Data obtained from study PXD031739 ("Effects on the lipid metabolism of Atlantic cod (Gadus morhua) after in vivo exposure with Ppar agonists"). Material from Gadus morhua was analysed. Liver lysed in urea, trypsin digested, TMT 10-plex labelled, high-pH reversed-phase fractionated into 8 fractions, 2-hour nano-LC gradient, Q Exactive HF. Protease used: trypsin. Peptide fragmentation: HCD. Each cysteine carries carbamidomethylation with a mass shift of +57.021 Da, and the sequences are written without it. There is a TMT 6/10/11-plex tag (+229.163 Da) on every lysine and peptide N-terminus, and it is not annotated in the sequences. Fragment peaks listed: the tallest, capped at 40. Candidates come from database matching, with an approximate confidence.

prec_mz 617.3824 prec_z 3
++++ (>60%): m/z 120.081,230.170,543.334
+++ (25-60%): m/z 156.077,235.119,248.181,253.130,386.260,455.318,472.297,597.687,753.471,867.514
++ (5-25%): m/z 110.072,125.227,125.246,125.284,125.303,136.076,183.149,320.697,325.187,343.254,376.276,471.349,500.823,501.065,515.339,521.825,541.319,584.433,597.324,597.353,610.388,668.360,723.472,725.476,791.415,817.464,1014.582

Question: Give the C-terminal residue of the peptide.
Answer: H (histidine).

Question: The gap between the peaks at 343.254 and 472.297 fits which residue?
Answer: The spacing of 129.043 matches glutamate (E), whose residue mass is 129.043.

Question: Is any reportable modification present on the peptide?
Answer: No, none to report.

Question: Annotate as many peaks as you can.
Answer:
  110.07 imm H
  120.08 imm F
  156.08 y1
  230.17 tag ion
  235.12 y2-H2O
  253.13 y2
  325.19 int PLN
  343.25 b1
  455.32 int KP
  471.35 int IK
  472.30 b2
  515.34 a3
  543.33 b3
  584.43 int LIK
  610.39 y3
  723.47 y4
  725.48 a5
  753.47 b5
  867.51 b6
  1014.58 b7

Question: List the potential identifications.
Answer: {"IEAPLNFLIKPH": "99%"}

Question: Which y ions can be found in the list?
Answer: y1, y2, y3 and y4.

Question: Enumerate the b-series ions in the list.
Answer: b1, b2, b3, b5, b6 and b7.

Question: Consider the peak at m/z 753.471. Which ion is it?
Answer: m/z 753.471 is due to b5, that is, the first 5 residues (IEAPL), charge 1+.

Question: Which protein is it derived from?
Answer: Thiol methyltransferase 1A, tandem duplicate 3 (LOC115557257, A0A8C4Z062), residues 224 to 235.